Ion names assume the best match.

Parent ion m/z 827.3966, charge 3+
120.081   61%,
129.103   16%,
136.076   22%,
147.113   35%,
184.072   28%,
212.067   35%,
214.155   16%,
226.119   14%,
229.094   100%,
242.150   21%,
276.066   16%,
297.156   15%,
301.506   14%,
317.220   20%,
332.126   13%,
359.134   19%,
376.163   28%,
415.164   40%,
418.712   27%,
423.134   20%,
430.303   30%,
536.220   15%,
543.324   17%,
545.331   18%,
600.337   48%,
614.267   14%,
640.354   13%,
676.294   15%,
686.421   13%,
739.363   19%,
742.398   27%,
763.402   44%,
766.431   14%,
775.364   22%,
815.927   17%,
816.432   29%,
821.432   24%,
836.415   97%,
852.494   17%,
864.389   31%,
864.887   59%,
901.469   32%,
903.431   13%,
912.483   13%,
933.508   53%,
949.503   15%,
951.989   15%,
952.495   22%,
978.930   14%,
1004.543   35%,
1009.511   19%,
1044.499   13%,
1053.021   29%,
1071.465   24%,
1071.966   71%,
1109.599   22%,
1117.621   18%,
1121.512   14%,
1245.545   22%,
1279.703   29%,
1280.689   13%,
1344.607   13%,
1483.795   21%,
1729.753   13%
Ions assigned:
y1 +K: 147.113
y3 +GI: 317.220
y4 +L: 430.303
y5 +D: 545.331
y7 +H(+57.02)I: 852.494
y9 +QE: 1109.599
y11 +GI: 1279.703
y11^2+: 640.354
y13 +GF: 1483.795
y13^2+: 742.398
y16^2+ +GNF: 901.469
y17^2+ +T: 951.989
y18^2+ +D: 1009.511
y19^2+ +S: 1053.021
b2 +NN: 229.094
b3 +F: 376.163
y1-18: 129.103
y19-17^2+: 1044.499
b2-17: 212.067
b3-17: 359.134
imm(F): 120.081
y17^2+ iso1: 952.495
Matches: {"NNFSDTGNFGFGIQEH(+57.02)IDLGIK": "70%"}

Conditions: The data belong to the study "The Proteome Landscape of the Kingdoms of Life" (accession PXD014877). Conditions of this sample: organism: Gallus gallus; fraction: high-pH fraction 7. Protease for the digest: trypsin. Run on Q Exactive, fragmented with HCD.